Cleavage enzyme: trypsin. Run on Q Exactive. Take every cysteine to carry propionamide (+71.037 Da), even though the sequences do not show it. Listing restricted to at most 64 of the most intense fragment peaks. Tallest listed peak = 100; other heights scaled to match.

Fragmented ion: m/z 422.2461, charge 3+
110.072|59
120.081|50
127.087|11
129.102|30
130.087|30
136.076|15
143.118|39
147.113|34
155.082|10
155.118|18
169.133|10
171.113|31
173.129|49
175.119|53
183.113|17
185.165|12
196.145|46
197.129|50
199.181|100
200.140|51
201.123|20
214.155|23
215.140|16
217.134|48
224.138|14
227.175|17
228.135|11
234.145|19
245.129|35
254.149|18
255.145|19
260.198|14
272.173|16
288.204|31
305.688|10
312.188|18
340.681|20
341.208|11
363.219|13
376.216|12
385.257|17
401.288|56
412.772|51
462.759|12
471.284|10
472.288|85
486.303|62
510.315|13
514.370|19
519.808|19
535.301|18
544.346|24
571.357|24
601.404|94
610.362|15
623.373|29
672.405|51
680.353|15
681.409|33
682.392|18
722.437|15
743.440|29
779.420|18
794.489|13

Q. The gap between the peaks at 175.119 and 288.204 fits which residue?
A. Gap: 113.085 | Match: leucine or isoleucine (L/I) | Residue mass: 113.084

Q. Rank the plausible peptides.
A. NLLAMVHPTLR (confidence 99%)

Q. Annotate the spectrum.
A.
110.072: imm. H
175.119: y(1)
200.140: a(2)
228.135: b(2)
288.204: y(2)
312.188: y(5)++
462.759: y(8)++
486.303: y(4)
623.373: y(5)
722.437: y(6)
779.420: b(7)
Likely co-fragmented peptide: VATVSLPR, charge 2, m/z 421.76; its peaks: b(2) 171.113, y(2) 272.173, y(3) 385.257, y(4) 472.288, y(5) 571.357, y(6) 672.405, y(7) 743.440